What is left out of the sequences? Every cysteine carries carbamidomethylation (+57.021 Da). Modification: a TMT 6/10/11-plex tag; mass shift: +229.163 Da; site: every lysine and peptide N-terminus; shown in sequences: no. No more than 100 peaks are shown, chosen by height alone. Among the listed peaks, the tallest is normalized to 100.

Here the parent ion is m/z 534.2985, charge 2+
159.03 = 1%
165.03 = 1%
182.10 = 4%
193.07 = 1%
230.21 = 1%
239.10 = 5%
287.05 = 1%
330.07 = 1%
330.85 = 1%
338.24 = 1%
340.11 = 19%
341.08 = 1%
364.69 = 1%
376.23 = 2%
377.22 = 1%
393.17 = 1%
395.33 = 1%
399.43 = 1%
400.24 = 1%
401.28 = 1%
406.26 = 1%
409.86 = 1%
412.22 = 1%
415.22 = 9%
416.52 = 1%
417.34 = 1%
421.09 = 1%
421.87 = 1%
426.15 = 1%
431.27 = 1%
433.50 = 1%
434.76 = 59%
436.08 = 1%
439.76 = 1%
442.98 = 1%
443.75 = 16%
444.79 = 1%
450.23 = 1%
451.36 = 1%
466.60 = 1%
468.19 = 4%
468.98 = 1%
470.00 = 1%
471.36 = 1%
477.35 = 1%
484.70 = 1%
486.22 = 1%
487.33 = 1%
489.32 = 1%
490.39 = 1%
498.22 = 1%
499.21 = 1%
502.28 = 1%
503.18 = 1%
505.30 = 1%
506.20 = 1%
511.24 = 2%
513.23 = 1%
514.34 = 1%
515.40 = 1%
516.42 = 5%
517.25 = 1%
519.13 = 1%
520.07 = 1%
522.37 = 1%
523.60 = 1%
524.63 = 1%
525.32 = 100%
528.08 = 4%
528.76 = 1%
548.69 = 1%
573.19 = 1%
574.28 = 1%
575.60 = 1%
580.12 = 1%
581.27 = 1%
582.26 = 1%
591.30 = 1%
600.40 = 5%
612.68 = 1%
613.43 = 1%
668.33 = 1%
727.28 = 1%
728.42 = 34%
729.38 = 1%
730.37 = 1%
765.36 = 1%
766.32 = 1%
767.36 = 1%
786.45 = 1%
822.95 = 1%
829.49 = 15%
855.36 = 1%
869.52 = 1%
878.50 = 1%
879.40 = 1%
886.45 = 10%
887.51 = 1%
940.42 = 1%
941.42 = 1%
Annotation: 182.10 y1, 239.10 y2, 340.11 y3, 468.19 y4, 600.40 b4, 728.42 b5, 829.49 b6, 886.45 b7, 525.32 precursor-H2O++, 729.38 b5 iso1, 887.51 b7 iso1
Likeliest peptide: AVSIQTGY
Confidence: 99%
PTMs: only the fixed ones
Elemental formula: C45[13C]4H79N10[15N]O15
Calculated monoisotopic mass: 1066.5862 Da
Precursor error: -3.5 ppm
Intensity explained: 58%
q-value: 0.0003
Protein match: StAR-related lipid transfer domain containing 10 (Stard10, Q5BJN1)
Organism: Rattus norvegicus
Measured neutral mass: 1066.582 Da
Peptide ends: one end was not made by the enzyme
Stretches of unproven order: A1-I4

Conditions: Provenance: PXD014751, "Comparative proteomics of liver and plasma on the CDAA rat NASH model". The sample is from Rattus norvegicus. The protein sample was treated with trypsin for digestion. Recorded with CID fragmentation (instrument: Orbitrap Fusion Lumos). Fragment masses are of low resolution, good to about 0.5 m/z.